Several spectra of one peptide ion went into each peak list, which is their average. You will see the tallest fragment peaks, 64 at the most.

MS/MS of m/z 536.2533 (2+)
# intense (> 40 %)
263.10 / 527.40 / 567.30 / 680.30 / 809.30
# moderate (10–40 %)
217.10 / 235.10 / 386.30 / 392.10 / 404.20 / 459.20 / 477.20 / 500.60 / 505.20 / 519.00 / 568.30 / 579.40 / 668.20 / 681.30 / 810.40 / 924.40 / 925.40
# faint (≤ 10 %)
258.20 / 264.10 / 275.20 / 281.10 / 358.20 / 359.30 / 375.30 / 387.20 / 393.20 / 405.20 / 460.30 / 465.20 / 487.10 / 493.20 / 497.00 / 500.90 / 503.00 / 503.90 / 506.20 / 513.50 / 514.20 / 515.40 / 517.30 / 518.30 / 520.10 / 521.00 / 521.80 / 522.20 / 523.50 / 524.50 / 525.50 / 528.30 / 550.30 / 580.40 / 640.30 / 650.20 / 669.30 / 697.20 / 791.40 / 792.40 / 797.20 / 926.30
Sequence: FDEIYEQK, probability 99%
Elemental formula: C49H70N10O17; Theoretical neutral mass: 1070.4920 Da; Intensity explained: 71%; Backbone bonds with an ion: 7 of 7; Stretches of unproven order: none
Peak labels:
m/z 235.10: a2
m/z 258.20: y2-NH3
m/z 263.10: b2
m/z 275.20: y2
m/z 392.10: b3
m/z 393.20: b3 isotope
m/z 404.20: y3
m/z 477.20: a4
m/z 487.10: b4-H2O
m/z 505.20: b4
m/z 506.20: b4 isotope
m/z 527.40: prec-H2O^2+
m/z 550.30: y4-NH3
m/z 567.30: y4
m/z 568.30: y4 isotope
m/z 640.30: a5
m/z 650.20: b5-H2O
m/z 668.20: b5
m/z 669.30: b5 isotope
m/z 680.30: y5
m/z 681.30: y5 isotope
m/z 791.40: y6-H2O
m/z 797.20: b6
m/z 809.30: y6
m/z 810.40: y6 isotope
m/z 924.40: y7
m/z 925.40: b7
m/z 926.30: b7 isotope

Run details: Organism: Rattus norvegicus. Method used for fragmentation: CID. Low-resolution MS/MS; allow 0.5 m/z on fragment masses.